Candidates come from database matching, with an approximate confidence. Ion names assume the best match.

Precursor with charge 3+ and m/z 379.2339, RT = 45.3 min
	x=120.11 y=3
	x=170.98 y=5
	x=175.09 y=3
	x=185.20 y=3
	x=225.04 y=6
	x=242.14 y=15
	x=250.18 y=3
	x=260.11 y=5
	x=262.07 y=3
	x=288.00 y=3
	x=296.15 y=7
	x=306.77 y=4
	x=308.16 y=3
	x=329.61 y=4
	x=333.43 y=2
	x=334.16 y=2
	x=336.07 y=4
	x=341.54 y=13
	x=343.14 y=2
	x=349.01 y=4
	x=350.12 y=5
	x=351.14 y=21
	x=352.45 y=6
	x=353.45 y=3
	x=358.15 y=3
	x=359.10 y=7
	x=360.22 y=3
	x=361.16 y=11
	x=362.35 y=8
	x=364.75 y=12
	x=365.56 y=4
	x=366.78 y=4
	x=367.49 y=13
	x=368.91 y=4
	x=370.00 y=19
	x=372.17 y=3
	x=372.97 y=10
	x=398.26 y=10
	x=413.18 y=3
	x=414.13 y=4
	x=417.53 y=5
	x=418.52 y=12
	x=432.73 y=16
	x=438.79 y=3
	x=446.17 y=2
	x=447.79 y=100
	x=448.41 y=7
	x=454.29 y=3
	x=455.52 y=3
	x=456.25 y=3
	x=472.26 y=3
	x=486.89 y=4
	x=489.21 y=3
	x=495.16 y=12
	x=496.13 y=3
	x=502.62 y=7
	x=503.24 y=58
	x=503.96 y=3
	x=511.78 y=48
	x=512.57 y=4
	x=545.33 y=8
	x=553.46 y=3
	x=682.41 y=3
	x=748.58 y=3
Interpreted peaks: 447.79 is y8++, 503.24 is y9-H2O++ or y9-NH3++, 511.78 is y9++, 242.14 is b2, 495.16 is b9++, 398.26 is y7++, 545.33 is y5, 454.29 is b4, 682.41 is y6, 262.07 is y2
Top hit: IQVIHGLLDK
Confidence: 0.98
Mods: none
Mass error: +3.3 ppm
Intensity explained: 46%
Bond coverage: 7 of 9
Residues the ladder does not order: G6-L8

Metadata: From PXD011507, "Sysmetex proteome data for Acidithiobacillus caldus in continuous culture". The sample comes from Acidithiobacillus caldus. Conditions of this sample: strain: DSM 8584; genome: GCF_000175575.2; setting: axenic continuous culture, 38 °C; medium: Mackintosh basal salt medium with 5 mM potassium tetrathionate, pH 2.0. Digestion protease: trypsin. MS2 spectra: CID, acquired on LTQ Orbitrap Elite. Fragment tolerance: 0.5 m/z.